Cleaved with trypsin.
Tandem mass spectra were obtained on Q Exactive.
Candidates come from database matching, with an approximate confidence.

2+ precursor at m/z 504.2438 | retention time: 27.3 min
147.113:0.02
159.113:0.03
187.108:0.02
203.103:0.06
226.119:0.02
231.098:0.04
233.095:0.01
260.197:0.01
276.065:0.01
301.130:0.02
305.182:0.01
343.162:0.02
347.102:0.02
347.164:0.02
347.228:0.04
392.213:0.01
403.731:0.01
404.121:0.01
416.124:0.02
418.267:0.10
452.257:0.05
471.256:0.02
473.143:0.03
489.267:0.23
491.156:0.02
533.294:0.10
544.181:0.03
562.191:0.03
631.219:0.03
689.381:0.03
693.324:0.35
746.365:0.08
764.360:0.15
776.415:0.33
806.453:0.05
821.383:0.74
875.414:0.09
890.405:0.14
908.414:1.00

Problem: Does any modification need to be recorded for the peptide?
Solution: Yes, the following: carbamidomethylation on C5.

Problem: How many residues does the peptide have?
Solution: It has 10 residues.

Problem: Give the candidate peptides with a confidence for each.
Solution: VSGAC[+57.0215]DASIK [99%]

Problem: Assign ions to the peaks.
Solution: 147.113 y1, 159.113 a2, 187.108 b2, 226.119 b3-H2O, 260.197 y2, 276.065 int C[+57.0215]D, 347.102 int AC[+57.0215]D, 347.164 y6++, 347.228 y3, 404.121 int GAC[+57.0215]D, 418.267 y4, 533.294 y5, 693.324 y6, 764.360 y7, 821.383 y8, 890.405 y9-H2O, 908.414 y9

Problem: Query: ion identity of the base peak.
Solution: Ion y9 is the peak at m/z 908.414: the last 9 residues (SGACDASIK), charge 1+.

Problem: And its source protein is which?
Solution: Guanine nucleotide-binding protein G(I)/G(S)/G(T) subunit beta-2 (GNB2, P62879), residues 200 to 209.

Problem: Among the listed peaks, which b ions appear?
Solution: b2.

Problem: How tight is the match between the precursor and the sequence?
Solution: Theory gives m/z 504.2449; the error is then -2.3 ppm.